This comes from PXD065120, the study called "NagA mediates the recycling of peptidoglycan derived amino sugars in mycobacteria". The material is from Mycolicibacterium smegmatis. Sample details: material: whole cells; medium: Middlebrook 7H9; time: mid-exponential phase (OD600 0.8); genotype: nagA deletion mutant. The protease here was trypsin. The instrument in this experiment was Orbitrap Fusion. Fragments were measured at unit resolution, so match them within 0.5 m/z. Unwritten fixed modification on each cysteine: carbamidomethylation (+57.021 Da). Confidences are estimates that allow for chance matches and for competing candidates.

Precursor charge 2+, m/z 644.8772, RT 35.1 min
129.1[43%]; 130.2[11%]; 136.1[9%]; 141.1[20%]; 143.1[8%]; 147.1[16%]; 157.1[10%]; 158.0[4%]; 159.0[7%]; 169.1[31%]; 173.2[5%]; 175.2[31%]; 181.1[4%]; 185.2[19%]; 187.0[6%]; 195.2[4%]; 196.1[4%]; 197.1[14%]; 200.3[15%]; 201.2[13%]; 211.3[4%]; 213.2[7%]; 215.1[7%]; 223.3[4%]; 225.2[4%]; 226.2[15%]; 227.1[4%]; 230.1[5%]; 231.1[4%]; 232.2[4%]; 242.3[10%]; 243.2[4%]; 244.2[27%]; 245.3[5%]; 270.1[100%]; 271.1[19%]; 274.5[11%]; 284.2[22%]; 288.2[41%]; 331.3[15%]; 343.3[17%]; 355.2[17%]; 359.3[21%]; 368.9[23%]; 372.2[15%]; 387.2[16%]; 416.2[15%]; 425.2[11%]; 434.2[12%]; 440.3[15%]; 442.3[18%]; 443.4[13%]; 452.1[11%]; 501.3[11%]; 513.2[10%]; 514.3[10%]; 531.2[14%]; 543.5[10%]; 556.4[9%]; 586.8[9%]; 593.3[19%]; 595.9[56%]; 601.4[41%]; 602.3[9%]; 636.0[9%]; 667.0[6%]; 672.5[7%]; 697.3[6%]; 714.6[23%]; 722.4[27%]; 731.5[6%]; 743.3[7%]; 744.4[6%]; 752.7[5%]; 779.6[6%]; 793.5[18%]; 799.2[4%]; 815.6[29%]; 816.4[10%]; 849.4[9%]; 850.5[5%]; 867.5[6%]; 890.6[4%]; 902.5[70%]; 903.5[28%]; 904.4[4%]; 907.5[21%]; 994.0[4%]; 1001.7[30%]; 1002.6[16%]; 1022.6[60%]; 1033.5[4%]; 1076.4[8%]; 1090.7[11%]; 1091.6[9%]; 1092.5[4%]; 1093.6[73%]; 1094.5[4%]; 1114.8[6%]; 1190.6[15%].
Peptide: SSLVSTISAAKPK (99%)
Mods: none; Mass error: +0.0 ppm; Explained intensity: 35%; Bonds covered: 10 of 12; Taxon: Mycolicibacterium smegmatis; Observed mass: 1287.740 Da; Order not fixed by the main ion series: P12-K13
Annotation: 129.1 [y1-H2O+]; 147.1 [a2+ or y1+]; 157.1 [b2-H2O+]; 175.2 [b2+]; 226.2 [y2-H2O+]; 244.2 [y2+]; 288.2 [b3+]; 359.3 [a4+]; 372.2 [y3+]; 387.2 [b4+]; 443.4 [y4+]; 452.1 [y9++]; 514.3 [y5+]; 601.4 [y6+]; 602.3 [y6+ iso1]; 636.0 [parent-H2O++]; 714.6 [y7+]; 815.6 [y8+]; 816.4 [y8+ iso1]; 902.5 [y9+]; 903.5 [y9+ iso1]; 1001.7 [y10+]; 1002.6 [y10+ iso1]; 1114.8 [y11+]